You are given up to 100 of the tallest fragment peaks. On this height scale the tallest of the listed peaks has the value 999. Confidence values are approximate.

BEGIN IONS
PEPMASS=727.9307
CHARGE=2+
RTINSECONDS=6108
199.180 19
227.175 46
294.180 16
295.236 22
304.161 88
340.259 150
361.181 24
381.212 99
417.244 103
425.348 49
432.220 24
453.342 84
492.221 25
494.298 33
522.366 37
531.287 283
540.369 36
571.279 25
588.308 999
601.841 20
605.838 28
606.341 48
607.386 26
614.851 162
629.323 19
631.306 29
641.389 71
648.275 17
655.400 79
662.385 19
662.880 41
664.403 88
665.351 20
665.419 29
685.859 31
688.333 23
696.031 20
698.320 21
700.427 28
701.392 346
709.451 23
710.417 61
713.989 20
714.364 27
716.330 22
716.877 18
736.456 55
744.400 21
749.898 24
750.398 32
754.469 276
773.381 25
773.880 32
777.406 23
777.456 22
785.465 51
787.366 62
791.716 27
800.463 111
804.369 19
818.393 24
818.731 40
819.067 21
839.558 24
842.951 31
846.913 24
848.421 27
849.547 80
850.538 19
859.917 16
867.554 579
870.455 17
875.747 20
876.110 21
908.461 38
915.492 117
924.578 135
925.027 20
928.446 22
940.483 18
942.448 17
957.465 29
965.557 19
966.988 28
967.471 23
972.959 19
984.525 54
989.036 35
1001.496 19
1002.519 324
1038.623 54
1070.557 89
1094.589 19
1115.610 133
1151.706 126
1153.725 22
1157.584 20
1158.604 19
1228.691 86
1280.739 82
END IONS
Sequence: ILLLSDVLGNIER
Estimated confidence: near certain
Modified residues: none
Calculated mass: 1453.8504 Da
Explained intensity: 70%
Order taken from the database: none
Peak assignments: 304.161: y2, 417.244: y3, 531.287: y4, 588.308: y5, 701.392: y6, 800.463: y7, 915.492: y8, 1002.519: y9, 1115.610: y10, 1228.691: y11, 614.851: y11 2+, 227.175: b2, 340.259: b3, 453.342: b4, 540.369: b5, 655.400: b6, 754.469: b7, 867.554: b8, 924.578: b9, 1038.623: b10, 1151.706: b11, 1280.739: b12, 571.279: y5-NH3, 605.838: y11-H2O 2+, 662.385: y12-H2O 2+, 662.880: y12-NH3 2+, 522.366: b5-H2O, 736.456: b7-H2O, 849.547: b8-H2O, 199.180: a2, 425.348: a4, 839.558: a8

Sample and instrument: The digest was prepared with trypsin. Recorded with CID fragmentation (instrument: LTQ Orbitrap Velos).